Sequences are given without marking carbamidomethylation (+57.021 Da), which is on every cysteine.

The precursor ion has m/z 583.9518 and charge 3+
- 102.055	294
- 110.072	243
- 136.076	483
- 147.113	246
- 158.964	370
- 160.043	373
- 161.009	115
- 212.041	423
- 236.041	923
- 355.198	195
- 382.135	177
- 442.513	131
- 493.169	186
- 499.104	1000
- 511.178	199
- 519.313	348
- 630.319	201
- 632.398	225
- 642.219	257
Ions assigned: 136.076 [imm(Y)], 519.313 [y5], 102.055 [a1], 642.219 [b5], 147.113 [y1], 110.072 [imm(H)], 632.398 [y6], 511.178 [b4], 493.169 [b4-H2O], 382.135 [b3]
Candidate: EDHEMYAELISATLK
How sure: 90%
Chemical formula: C76H120N18O27S
Mass error: +2.6 ppm
Share of listed intensity explained: 42%
Bonds covered: 6 of 14
Measured neutral mass: 1748.834 Da
Order taken from the database: E1-H3, Y6-L9, S11-L14

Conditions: Digestion was done with trypsin. Spectra were acquired on Q Exactive.